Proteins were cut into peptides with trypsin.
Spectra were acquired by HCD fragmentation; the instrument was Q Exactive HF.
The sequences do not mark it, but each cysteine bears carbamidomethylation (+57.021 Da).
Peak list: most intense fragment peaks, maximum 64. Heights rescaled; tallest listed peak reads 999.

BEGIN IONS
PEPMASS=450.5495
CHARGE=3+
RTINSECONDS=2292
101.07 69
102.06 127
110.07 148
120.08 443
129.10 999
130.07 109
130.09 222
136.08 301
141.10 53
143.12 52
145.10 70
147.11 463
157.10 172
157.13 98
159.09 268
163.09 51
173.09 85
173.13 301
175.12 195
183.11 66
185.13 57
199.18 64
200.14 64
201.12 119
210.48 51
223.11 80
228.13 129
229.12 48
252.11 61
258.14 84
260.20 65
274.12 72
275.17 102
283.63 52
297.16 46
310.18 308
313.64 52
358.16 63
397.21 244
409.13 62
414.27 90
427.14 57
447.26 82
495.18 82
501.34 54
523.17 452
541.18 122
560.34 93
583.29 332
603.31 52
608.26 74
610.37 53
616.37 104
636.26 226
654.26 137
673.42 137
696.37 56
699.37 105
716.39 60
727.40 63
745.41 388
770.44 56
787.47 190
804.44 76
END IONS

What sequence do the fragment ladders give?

The precursor at m/z 450.5495 with charge 3+ has a neutral mass of 1348.627 Da.

y series, read from the C-terminus, starting from water plus a proton (19.018):
y1 147.11: +128.09 = K
y2 310.18: +163.07 = Y
y3 397.21: +87.03 = S
y4 583.29: +186.08 = W
y5 696.37: +113.08 = L/I
Mass difference, last y ion to MH+: 653.26 = a gap (residues unknown)

b ladder, read from the N-terminal end, beginning with a proton (1.007):
b(n) 427.14: +426.13 = a gap (residues unknown)
b(n) 541.18: +114.04 = N
b(n) 654.26: +113.08 = L/I

Together the steps give (426.13 Da)NLLWSYK, with each open stretch written as its mass. Any L could be I.

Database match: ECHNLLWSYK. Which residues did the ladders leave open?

The gap of 426.13 is EC[Carbamidomethyl]H, calculated 426.132.
Total: 1348.623 Da calculated, 1348.627 Da from the precursor.

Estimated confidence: 0.99
Peak assignments: 147.11 y1, 310.18 y2, 397.21 y3, 583.29 y4, 696.37 y5, 427.14 b3, 541.18 b4, 654.26 b5, 129.10 y1-H2O, 130.09 y1-NH3, 283.63 y4-NH3^2, 409.13 b3-H2O, 523.17 b4-H2O, 636.26 b5-H2O, 102.06 a1, 110.07 imm H, 136.08 imm Y, 159.09 imm W